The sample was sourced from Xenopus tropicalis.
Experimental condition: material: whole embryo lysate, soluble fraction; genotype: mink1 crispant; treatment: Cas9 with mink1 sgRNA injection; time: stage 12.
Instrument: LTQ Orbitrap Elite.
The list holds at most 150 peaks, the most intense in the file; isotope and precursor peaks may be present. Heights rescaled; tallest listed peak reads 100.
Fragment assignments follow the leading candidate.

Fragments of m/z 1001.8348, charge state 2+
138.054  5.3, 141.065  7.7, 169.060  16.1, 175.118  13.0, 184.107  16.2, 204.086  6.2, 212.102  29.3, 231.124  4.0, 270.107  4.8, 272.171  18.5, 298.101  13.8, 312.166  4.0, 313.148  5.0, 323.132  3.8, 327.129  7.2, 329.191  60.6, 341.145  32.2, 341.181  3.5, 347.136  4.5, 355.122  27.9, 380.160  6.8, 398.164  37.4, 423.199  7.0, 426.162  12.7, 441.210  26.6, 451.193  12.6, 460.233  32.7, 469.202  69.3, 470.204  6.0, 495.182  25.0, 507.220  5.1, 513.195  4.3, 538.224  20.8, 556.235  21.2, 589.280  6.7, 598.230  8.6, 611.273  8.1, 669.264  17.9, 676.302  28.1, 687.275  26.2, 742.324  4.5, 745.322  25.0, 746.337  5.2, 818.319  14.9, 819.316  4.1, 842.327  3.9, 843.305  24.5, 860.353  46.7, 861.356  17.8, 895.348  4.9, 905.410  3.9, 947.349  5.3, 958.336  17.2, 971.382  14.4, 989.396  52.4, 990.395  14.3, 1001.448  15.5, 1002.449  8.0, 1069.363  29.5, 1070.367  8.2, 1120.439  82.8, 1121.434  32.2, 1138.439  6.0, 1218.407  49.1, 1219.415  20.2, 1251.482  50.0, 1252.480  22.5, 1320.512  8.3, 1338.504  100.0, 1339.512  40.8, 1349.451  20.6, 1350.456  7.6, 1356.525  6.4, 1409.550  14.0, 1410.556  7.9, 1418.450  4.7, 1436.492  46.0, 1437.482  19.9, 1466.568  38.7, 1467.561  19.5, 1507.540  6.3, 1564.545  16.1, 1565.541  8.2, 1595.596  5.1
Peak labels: 175.118 -> y1 +R | 272.171 -> y2 +P | 329.191 -> y3 +G | 460.233 -> y4 +M | 589.280 -> y5 +E | 676.302 -> y6 +S | 843.305 -> y7 +S(+79.97) | 958.336 -> y8 +D | 1218.407 -> y10 +ME | 1349.451 -> y11 +M | 1436.492 -> y12 +S | 1507.540 -> y13 +A | 1564.545 -> y14 +G | 312.166 -> y3-NH3 | 745.322 -> y7-H3PO4 | 860.353 -> y8-H3PO4 | 989.396 -> y9-H3PO4 | 1069.363 -> y9-H2O | 1120.439 -> y10-H3PO4 | 1251.482 -> y11-H3PO4 | 1338.504 -> y12-H3PO4 | 1418.450 -> y12-H2O | 1409.550 -> y13-H3PO4 | 1466.568 -> y14-H3PO4 | 1595.596 -> y15-H3PO4 | 141.065 -> b2-H3PO4 | 212.102 -> b3-H3PO4 | 341.145 -> b4-H3PO4 | 398.164 -> b5-H3PO4 | 469.202 -> b6-H3PO4 | 556.235 -> b7-H3PO4 | 687.275 -> b8-H3PO4 | 818.319 -> b9-H3PO4 | 947.349 -> b10-H3PO4 | 347.136 -> int. GASM | 470.204 -> b6-H3PO4 isotope | 746.337 -> y7-H3PO4 isotope | 819.316 -> b9-H3PO4 isotope | 861.356 -> y8-H3PO4 isotope | 990.395 -> y9-H3PO4 isotope | 1070.367 -> y9-H2O isotope | 1121.434 -> y10-H3PO4 isotope | 1219.415 -> y10 isotope | 1252.480 -> y11-H3PO4 isotope | 1339.512 -> y12-H3PO4 isotope | 1350.456 -> y11 isotope | 1410.556 -> y13-H3PO4 isotope | 1437.482 -> y12 isotope | 1467.561 -> y14-H3PO4 isotope | 1565.541 -> y14 isotope
Proposed peptides:
#1 AS(+79.97)AEGASMMEDS(+79.97)SEMGPR [fairly confident]
#2 AS(+79.97)AEGASMMEDSS(+79.97)EMGPR [doubtful]
Modifications: phosphorylation on S2 and phosphorylation on S12
Mass error: -0.3 ppm
Share of listed intensity explained: 79%
Observed mass: 2001.655 Da
Order not shown by the fragments: A1-E4, M9-E10